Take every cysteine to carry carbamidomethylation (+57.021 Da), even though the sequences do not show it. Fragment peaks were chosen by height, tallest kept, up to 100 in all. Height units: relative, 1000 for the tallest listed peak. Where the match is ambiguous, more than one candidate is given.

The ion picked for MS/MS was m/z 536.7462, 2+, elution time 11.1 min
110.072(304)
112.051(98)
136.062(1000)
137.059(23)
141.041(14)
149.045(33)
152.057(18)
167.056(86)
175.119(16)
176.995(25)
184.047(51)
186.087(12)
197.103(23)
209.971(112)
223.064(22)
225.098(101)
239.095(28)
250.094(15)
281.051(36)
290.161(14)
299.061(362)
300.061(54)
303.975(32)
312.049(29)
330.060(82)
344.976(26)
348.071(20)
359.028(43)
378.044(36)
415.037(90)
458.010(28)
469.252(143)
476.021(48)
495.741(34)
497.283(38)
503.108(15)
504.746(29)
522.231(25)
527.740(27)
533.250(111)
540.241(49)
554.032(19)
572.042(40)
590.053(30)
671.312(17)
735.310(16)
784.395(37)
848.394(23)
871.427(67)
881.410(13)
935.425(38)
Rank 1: HSLSDPNM[+15.9949]R - 0.99
PTMs: oxidation on M8
Monoisotopic mass: 1071.4767 Da
Precursor mass error: +1.0 ppm
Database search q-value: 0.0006
Observed mass: 1071.478 Da
Order taken from the database: S4-D5, P6-M8
Labelled peaks: 110.072 = Imm-H, 175.119 = y1, 197.103 = a2, 225.098 = b2, 469.252 = y4-64, 504.746 = p-64^2+, 522.231 = b5-18, 527.740 = p-18^2+, 533.250 = y4, 540.241 = b5, 671.312 = y6-64, 735.310 = y6, 784.395 = y7-64, 848.394 = y7, 871.427 = y8-64, 935.425 = y8

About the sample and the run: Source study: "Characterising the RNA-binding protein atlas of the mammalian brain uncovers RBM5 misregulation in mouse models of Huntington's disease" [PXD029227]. This sample is of Mus musculus origin. Sample conditions: material: brain hemisphere dissociated cells; genotype: wild type (R6/2 littermate); treatment: not cross-linked; extract: oligo(dT) pull-down of RNA-bound peptides; method: Q Exactive HF, C18 nanoLC, DDA. The enzyme used for digestion was trypsin. Fragmentation by HCD.